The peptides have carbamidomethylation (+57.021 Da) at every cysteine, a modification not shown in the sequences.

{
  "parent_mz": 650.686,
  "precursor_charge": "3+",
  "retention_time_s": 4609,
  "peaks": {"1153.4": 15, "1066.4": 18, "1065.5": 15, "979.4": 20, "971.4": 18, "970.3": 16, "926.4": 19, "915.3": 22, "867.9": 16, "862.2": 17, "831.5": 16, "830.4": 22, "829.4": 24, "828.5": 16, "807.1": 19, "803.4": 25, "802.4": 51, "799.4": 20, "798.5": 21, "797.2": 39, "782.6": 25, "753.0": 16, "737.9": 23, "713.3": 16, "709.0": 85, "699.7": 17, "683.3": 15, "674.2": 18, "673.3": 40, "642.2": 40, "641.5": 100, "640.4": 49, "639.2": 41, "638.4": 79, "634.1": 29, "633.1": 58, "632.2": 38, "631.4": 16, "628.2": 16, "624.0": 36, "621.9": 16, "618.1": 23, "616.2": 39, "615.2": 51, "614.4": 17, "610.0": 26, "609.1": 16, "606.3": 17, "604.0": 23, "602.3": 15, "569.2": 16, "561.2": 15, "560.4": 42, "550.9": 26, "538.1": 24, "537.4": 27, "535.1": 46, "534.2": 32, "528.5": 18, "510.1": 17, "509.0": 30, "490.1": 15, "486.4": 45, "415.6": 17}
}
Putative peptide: NPAASGPASLLPAVVAFPDR
Confidence: high
Close rivals: none found
Mods: none
Elemental formula: C88H140N24O26
Matched intensity: 17%
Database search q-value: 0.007
Observed mass: 1949.036 Da
Explained peaks: 709.0 b16++, 486.4 y9++, 673.3 b15++, 624.0 b14++, 534.2 y4, 782.6 b17++, 979.4 b11, 971.4 y9

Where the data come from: The protease used was trypsin. Fragmentation method: CID. The fragment scans are low resolution (about ±0.5 m/z).